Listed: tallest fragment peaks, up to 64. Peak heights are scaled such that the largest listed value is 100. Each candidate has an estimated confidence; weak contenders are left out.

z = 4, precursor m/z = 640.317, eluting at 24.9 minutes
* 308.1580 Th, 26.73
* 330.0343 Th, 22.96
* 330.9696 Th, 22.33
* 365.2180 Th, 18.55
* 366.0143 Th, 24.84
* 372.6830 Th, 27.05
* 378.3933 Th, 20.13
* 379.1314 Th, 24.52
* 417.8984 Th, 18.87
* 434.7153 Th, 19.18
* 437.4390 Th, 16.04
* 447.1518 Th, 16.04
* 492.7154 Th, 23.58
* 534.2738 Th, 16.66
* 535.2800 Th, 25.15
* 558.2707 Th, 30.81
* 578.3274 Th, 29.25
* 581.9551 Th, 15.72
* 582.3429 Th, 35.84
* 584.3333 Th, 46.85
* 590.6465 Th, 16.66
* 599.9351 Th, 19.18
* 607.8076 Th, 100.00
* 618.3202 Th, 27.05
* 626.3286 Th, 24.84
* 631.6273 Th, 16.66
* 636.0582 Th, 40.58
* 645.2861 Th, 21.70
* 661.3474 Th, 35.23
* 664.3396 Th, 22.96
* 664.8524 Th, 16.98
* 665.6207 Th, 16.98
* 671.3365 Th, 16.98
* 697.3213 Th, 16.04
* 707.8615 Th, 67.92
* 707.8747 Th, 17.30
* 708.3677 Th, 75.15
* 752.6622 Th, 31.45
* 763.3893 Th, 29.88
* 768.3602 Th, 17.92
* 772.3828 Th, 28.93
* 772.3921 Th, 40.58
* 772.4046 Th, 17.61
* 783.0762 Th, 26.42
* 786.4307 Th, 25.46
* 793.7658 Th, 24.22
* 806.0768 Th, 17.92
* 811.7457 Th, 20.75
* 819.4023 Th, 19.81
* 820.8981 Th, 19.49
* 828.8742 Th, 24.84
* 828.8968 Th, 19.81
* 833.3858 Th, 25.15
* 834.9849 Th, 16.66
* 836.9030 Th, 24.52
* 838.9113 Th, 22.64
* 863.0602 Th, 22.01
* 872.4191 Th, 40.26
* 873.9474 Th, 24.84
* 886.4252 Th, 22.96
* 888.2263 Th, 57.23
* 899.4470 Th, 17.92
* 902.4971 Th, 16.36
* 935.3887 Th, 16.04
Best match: GIKGGSDEAAEESLFMQSQRRVY
Estimated confidence: 0.90
Monoisotopic mass: 2557.2231 Da
Residues whose order the peaks leave open: G1-D7, M16-Y23
Matched peaks:
308.1580	b7^2
372.6830	b8^2
434.7153	b10-H2O^2
534.2738	y8^2
558.2707	y13^3
581.9551	y14^3
607.8076	y9^2
636.0582	prec-NH3^4
664.3396	y10^2
707.8615	y11^2
708.3677	y11^2+i
763.3893	y12-H2O^2
772.3921	y12^2
836.9030	y13^2
872.4191	y14^2
886.4252	b10
899.4470	y15-NH3^2

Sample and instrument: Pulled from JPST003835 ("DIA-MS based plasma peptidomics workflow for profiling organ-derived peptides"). Biological source: Mus musculus. The sample: material: muscle; extract: endogenous peptide extract. The peptides were not produced by a protease digestion step. These spectra were measured on timsTOF HT.